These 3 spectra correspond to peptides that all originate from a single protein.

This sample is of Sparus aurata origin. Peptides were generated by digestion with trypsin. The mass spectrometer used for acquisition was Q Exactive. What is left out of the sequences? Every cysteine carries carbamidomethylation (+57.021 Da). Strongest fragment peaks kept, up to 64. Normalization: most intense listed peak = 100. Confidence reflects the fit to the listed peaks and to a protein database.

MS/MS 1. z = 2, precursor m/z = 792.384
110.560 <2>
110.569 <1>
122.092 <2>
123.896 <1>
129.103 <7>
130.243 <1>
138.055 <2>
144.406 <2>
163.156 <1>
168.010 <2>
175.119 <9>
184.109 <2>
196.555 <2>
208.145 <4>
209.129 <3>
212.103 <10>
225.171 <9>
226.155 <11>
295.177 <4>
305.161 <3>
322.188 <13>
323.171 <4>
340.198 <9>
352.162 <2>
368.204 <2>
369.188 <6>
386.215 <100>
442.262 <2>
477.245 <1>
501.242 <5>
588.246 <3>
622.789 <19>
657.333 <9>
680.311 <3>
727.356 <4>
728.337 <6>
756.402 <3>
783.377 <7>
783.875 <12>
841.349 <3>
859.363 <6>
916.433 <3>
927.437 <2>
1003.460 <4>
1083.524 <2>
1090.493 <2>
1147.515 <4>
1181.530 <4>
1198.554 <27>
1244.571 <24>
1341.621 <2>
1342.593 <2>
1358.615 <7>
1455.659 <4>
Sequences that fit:
* KPNPGSSCVGVDPNR (99%)
Assignments: 175.12 [y1+]; 184.11 [internal PN-CO]; 208.15 [b2-H2O+]; 209.13 [b2-NH3+]; 212.10 [internal PN]; 226.16 [b2+]; 322.19 [b3-H2O+]; 323.17 [b3-NH3+]; 340.20 [b3+]; 368.20 [y3-H2O+]; 369.19 [y3-NH3+]; 386.22 [y3+]; 477.25 [b5-NH3+]; 501.24 [y4+]; 588.25 [internal PGSSCV]; 622.79 [y12++]; 657.33 [y6+]; 728.34 [y14++]; 756.40 [y7+]; 783.38 [parent-H2O++]; 783.88 [parent-NH3++]; 916.43 [y8+]; 927.44 [b9+]; 1003.46 [y9+]; 1083.52 [b11+]; 1090.49 [y10+]; 1147.52 [y11+]; 1181.53 [b12-NH3+]; 1198.55 [b12+]; 1244.57 [y12+]; 1358.62 [y13+]; 1455.66 [y14+]

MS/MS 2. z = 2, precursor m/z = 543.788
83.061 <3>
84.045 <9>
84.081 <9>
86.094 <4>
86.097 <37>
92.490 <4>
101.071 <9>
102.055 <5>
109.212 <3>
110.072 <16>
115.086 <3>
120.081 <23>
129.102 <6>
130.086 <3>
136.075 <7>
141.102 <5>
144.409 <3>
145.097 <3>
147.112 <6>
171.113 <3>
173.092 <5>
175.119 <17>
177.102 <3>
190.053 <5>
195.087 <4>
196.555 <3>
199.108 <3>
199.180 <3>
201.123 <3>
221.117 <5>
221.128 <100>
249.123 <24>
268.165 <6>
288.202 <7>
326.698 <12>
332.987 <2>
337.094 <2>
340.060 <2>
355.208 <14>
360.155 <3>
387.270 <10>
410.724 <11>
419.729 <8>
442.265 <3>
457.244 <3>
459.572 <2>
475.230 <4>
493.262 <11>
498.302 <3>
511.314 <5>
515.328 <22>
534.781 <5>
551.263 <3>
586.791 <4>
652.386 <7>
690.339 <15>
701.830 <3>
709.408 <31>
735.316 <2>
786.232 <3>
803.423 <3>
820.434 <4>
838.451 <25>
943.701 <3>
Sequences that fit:
* TFEGHQVLR (99%)
Assignments: 84.05 [E-H2O immonium]; 86.10 [L/I immonium]; 101.07 [Q immonium]; 102.06 [E immonium]; 110.07 [H immonium]; 120.08 [F immonium]; 175.12 [y1+]; 195.09 [internal GH]; 221.13 [a2+]; 249.12 [b2+]; 288.20 [y2+]; 326.70 [y5++]; 355.21 [y6++]; 360.16 [b3-H2O+]; 387.27 [y3+]; 410.72 [y7-H2O++]; 419.73 [y7++]; 493.26 [y8++]; 498.30 [y4-NH3+]; 515.33 [y4+]; 534.78 [parent-H2O++]; 652.39 [y5+]; 709.41 [y6+]; 820.43 [y7-H2O+]; 838.45 [y7+]

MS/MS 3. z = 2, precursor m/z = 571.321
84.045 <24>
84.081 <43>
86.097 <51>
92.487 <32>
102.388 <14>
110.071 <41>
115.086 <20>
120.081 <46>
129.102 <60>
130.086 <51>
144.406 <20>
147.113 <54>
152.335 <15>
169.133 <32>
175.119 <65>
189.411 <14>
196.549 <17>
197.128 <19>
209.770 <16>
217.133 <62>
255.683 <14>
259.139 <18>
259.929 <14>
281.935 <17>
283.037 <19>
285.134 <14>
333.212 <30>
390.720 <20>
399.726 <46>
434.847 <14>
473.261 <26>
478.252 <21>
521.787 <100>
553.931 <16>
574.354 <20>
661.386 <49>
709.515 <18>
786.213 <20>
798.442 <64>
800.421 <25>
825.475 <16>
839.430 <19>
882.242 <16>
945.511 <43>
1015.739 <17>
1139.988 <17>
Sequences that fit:
* VPFHSLQSVK (99%)
Assignments: 84.05 [Q-NH3 immonium]; 84.08 [K-NH3 immonium]; 86.10 [L/I immonium]; 110.07 [H immonium]; 120.08 [F immonium]; 129.10 [y1-H2O+]; 130.09 [y1-NH3+]; 147.11 [y1+]; 169.13 [a2+]; 197.13 [b2+]; 285.13 [internal FH]; 333.21 [y3+]; 390.72 [y7-H2O++]; 399.73 [y7++]; 473.26 [y8++]; 521.79 [y9++]; 574.35 [y5+]; 661.39 [y6+]; 798.44 [y7+]; 945.51 [y8+]

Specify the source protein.
Carboxypeptidase A1 (CPA1, A0A671V027).

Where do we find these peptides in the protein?
TFEGHQVLR (53-61), VPFHSLQSVK (101-110), KPNPGSSCVGVDPNR (280-294).

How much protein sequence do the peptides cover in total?
In residues: 34 of 458, or 7%.